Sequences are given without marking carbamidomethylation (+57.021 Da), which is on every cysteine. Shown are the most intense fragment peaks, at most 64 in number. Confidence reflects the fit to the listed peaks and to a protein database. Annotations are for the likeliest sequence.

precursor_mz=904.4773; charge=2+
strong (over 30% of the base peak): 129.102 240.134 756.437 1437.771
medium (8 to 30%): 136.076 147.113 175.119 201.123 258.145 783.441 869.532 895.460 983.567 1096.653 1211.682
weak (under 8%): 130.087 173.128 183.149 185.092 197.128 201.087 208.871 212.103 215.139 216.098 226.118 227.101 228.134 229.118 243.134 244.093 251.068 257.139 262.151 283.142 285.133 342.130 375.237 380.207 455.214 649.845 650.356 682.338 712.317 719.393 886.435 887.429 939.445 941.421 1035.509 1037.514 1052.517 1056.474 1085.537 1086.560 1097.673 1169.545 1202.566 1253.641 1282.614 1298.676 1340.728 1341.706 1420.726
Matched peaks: y(1) +R (175.119), y(2) +S (262.151), y(3) +I (375.237), y(7) (756.437), y(8) +L (869.532), y(9) +N (983.567), y(10) +L (1096.653), y(11) +D (1211.682), y(12) +E (1340.728), y(13) +P (1437.771), y(13)^2+ (719.393), y(14)^2+ +K (783.441), b(6) (712.317), b(8) +LN (939.445), b(9) +L (1052.517), y(13)-NH3 (1420.726), b(9)-NH3 (1035.509), internal IS-CO (173.128), internal IS (201.123), internal PN (212.103), internal PE (227.101), internal LN (228.134), internal DL (229.118), internal EK-H2O (240.134), internal EK (258.145), internal PNA (283.142), internal PED (342.130), internal PEDL (455.214)
Peptide: [Acetyl]-AEKPEDLNLPNAVISR
Certainty: 99%
Modifications: acetylation on the N-terminus
Formula: C78H130N22O27
Precursor mass error: -4.2 ppm
Matched intensity: 53%
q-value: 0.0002
Neutral mass: 1806.940 Da

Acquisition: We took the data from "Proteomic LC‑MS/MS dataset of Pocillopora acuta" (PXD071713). The sample was sourced from Pocillopora acuta. Experimental condition: material: whole larvae (pool of 10); time: planula larva. Proteins were proteolysed with trypsin. The peptide ions were fragmented by HCD; the mass spectrometer was Q Exactive HF.